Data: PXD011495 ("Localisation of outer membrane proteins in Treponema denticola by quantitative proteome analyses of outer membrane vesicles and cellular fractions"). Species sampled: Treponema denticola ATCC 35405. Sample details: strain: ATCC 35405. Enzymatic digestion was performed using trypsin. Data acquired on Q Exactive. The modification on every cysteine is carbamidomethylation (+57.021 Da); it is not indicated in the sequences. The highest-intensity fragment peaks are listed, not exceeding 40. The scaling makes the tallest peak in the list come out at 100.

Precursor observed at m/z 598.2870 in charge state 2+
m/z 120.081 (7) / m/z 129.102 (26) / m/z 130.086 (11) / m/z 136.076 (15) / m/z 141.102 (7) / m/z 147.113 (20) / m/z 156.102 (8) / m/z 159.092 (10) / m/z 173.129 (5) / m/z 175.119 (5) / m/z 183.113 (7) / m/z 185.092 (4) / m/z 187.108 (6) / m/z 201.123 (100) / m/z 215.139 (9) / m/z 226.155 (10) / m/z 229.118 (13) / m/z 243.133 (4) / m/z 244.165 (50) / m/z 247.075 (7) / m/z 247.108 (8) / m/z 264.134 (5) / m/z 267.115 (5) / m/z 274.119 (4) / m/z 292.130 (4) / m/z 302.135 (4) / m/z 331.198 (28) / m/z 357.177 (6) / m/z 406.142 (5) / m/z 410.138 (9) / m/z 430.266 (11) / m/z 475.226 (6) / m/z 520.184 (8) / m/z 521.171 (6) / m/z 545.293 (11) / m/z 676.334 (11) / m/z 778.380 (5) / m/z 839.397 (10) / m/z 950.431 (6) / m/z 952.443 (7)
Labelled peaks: 147.113 -> y1 | 244.165 -> y2 | 331.198 -> y3 | 430.266 -> y4 | 545.293 -> y5 | 676.334 -> y6 | 839.397 -> y7 | 229.118 -> b2 | 357.177 -> b3 | 129.102 -> y1-H2O | 130.086 -> y1-NH3 | 226.155 -> y2-H2O | 950.431 -> y8-NH3 | 475.226 -> y8-H2O++ | 201.123 -> a2 | 185.092 -> int(SP) | 187.108 -> int(VS) | 247.075 -> int(MD) | 264.134 -> int(QY-CO) | 292.130 -> int(QY) | 302.135 -> int(DVS) | 410.138 -> int(YMD) | 136.076 -> imm. Y
Possible sequences:
#1 DIQYMDVSPK (confident, 99%)
PTMs: none
Error: +0.3 ppm
Bonds covered: 8 of 9
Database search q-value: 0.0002
Protein match: DNA-directed RNA polymerase subunit beta (rpoB, Q73JJ7)
Precursor neutral mass: 1194.559 Da
Order not fixed by the main ion series: D1-I2